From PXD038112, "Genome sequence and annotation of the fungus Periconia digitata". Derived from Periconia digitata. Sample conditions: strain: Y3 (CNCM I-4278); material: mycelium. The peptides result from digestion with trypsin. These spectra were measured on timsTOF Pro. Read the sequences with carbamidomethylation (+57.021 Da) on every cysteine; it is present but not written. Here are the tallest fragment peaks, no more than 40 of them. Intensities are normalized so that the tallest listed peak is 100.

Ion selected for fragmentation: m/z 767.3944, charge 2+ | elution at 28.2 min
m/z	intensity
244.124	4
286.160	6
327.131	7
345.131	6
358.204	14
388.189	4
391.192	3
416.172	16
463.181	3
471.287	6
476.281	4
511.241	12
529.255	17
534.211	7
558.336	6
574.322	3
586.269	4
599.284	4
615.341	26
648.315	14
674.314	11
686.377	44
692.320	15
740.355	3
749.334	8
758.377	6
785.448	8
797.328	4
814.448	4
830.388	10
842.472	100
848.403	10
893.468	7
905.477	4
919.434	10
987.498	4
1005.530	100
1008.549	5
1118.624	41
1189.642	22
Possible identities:
* GDTAALYGVAGSLPNK	0.99
PTMs: none
Elemental formula: C67H108N18O23
Calculated monoisotopic mass: 1532.7835 Da
Explained intensity: 86%
Bond coverage: 9 of 15
Source protein: sphinganine-1-phosphate aldolase (PDIGIT_LOCUS12301, A0A9W4XP37)
Species: Periconia digitata
Measured neutral mass: 1532.774 Da
Ion assignments: 244.124 -> y(2)-NH3, 327.131 -> b(4)-H2O, 345.131 -> b(4), 358.204 -> y(3), 391.192 -> internal YGVA, 416.172 -> b(5), 471.287 -> y(4), 511.241 -> b(6)-H2O, 529.255 -> b(6), 615.341 -> y(6), 674.314 -> b(7)-H2O, 686.377 -> y(7), 692.320 -> b(7), 749.334 -> b(8), 758.377 -> p-H2O 2+, 785.448 -> y(8), 830.388 -> b(9)-H2O, 842.472 -> y(9), 848.403 -> b(9), 919.434 -> b(10), 987.498 -> y(10)-H2O, 1005.530 -> y(10), 1118.624 -> y(11), 1189.642 -> y(12)